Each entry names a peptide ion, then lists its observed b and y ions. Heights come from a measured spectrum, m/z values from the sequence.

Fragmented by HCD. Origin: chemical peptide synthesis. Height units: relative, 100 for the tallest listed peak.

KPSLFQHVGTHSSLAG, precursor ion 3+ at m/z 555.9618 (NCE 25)
```
147.076 ... 55 y2
226.155 ... 11 b2
260.160 ... 11 y3
419.732 ... 66 b7^2
469.266 ... 53 b8^2
483.244 ... 12 y10^2
497.777 ... 4 b9^2
547.273 ... 19 y11^2
616.830 ... 31 b11^2
660.346 ... 24 b12^2
672.331 ... 6 y7
677.349 ... 10 y13^2
701.398 ... 21 b6
703.862 ... 69 b13^2
720.865 ... 23 y14^2
729.353 ... 46 y8
760.404 ... 100 b14^2
769.392 ... 99 y15^2
795.923 ... 16 b15^2
828.421 ... 22 y9
838.457 ... 17 b7
965.480 ... 9 y10
```

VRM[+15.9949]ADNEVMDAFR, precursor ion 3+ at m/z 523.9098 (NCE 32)
```
175.119 ... 9 y1
256.177 ... 1 b2
295.142 ... 1 b5^2
320.150 ... 3 y5^2
322.187 ... 4 y2
352.163 ... 4 b6^2
393.224 ... 32 y3
416.685 ... 13 b7^2
466.219 ... 1 b8^2
474.249 ... 3 b4
491.227 ... 1 y8^2
508.251 ... 44 y4
589.276 ... 13 b5
639.292 ... 100 y5
703.319 ... 20 b6
738.360 ... 24 y6
832.362 ... 53 b7
931.430 ... 6 b8
```

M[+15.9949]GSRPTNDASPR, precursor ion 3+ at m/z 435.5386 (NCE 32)
```
175.119 ... 71 y1
272.172 ... 48 y2
359.204 ... 54 y3
430.241 ... 77 y4
507.260 ... 11 y9^2
545.268 ... 35 y5
550.776 ... 29 y10^2
579.286 ... 100 y11^2
659.311 ... 16 y6
857.411 ... 17 y8
```

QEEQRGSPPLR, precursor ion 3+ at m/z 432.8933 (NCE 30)
```
175.119 ... 38 y1
193.132 ... 1 y3^2
241.658 ... 38 y4^2
258.108 ... 4 b2
285.174 ... 3 y5^2
288.203 ... 6 y2
385.256 ... 75 y3
387.151 ... 1 b3
391.735 ... 24 y7^2
455.764 ... 73 y8^2
482.309 ... 100 y4
520.286 ... 84 y9^2
561.781 ... 1 b10^2
569.341 ... 7 y5
584.807 ... 43 y10^2
626.362 ... 20 y6
```

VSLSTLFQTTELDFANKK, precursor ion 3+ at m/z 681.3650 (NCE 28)
```
147.113 ... 8 y1
187.108 ... 28 b2
647.836 ... 7 y11^2
721.370 ... 40 y12^2
722.383 ... 9 y6
777.912 ... 31 y13^2
828.436 ... 34 y14^2
835.467 ... 9 y7
871.952 ... 100 y15^2
928.494 ... 71 y16^2
964.510 ... 10 y8
972.010 ... 70 y17^2
1166.605 ... 11 y10
1294.664 ... 8 y11
```

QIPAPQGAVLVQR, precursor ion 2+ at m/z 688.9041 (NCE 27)
```
175.119 ... 1 y1
242.150 ... 19 b2
303.178 ... 2 y2
339.203 ... 1 b3
402.246 ... 2 y3
410.240 ... 2 b4
435.761 ... 1 y8^2
484.288 ... 100 y9^2
507.293 ... 1 b5
515.330 ... 3 y4
519.806 ... 4 y10^2
568.333 ... 90 y11^2
614.398 ... 3 y5
624.875 ... 3 y12^2
635.351 ... 1 b6
685.436 ... 2 y6
742.457 ... 10 y7
763.410 ... 1 b8
870.516 ... 2 y8
967.568 ... 25 y9
1038.605 ... 3 y10
1135.658 ... 60 y11
```